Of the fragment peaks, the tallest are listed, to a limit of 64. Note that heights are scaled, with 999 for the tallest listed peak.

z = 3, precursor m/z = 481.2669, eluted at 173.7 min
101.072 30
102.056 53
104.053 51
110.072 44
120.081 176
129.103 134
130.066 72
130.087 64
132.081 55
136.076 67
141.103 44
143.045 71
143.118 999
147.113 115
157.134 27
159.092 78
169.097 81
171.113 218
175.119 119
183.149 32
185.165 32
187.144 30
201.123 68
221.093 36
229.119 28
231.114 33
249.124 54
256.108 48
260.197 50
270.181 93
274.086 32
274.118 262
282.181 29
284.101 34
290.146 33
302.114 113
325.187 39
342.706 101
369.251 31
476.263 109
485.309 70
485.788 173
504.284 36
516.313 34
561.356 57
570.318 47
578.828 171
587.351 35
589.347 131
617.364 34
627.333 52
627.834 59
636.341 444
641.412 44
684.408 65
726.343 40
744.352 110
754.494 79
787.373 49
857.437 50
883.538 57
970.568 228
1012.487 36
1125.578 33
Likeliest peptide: GLDWSELRPQLK - 0.65 or GIDWSELRPQLK - 0.30
Neutral mass: 1440.779 Da
Fragment ions (first sequence): 101.072 (imm(Q)), 102.056 (imm(E)), 129.103 (y1-H2O), 130.087 (y1-NH3), 143.118 (a2), 147.113 (y1), 159.092 (imm(W)), 171.113 (b2), 201.123 (int. LD-CO), 229.119 (int. LD), 256.108 (int. WS-H2O), 260.197 (y2), 274.118 (int. WS), 302.114 (int. DW), 485.309 (y4), 485.788 (y8++), 570.318 (y9-NH3++), 578.828 (y9++), 627.333 (y10-H2O++), 627.834 (y10-NH3++), 636.341 (y10++), 641.412 (y5), 754.494 (y6), 883.538 (y7), 970.568 (y8)

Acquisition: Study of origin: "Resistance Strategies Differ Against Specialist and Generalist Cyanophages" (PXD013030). The sample: organism: Synechococcus; treatment: cyanophage infection. Digestion: trypsin. The spectra come from Q Exactive, and fragmentation was by HCD.